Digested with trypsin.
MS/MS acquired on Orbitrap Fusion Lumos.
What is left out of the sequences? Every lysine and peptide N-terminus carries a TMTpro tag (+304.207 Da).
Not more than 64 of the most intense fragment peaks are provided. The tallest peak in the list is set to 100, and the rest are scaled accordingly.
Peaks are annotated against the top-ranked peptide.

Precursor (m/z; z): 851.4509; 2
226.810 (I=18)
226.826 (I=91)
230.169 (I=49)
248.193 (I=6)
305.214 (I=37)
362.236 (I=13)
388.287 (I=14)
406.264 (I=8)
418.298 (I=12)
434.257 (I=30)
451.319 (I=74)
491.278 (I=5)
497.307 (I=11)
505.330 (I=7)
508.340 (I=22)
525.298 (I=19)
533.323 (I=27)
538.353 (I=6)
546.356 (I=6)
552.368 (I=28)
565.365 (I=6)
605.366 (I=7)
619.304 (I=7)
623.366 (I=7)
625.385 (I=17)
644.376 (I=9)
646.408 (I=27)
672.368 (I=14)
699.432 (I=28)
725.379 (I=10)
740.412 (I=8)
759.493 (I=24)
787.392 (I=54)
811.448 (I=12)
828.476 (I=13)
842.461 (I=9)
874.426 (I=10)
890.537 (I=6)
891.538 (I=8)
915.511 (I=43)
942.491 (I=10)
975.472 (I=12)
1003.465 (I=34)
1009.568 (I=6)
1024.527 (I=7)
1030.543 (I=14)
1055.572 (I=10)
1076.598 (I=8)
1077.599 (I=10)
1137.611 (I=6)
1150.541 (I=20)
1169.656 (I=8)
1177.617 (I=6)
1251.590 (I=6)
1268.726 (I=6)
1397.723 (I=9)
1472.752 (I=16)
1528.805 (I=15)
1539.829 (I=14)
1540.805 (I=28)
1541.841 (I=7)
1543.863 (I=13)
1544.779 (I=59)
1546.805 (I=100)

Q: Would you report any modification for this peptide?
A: None to report.

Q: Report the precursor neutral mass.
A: Computed: 1700.887 Da. Method: (m/z − 1.00728) × 2.

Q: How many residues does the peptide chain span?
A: The peptide has 9 residues.

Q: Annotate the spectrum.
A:
451.32	y1 +K
552.37	y2 +T
699.43	y3 +F
828.48	y4 +E
915.51	y5 +S
1030.54	y6 +D
1177.62	y7 +F
362.24	b1 +G
525.30	b2 +Y
672.37	b3 +F
787.39	b4 +D
874.43	b5 +S
1003.47	b6 +E
1150.54	b7 +F
1251.59	b8 +T
811.45	y4-NH3
497.31	a2
644.38	a3
975.47	a6
842.46	p-H2O++
305.21	cleaved tag

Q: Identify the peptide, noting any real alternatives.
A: GYFDSEFTK
Assignment confidence: 99%

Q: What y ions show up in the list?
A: y1, y2, y3, y4, y5, y6 and y7.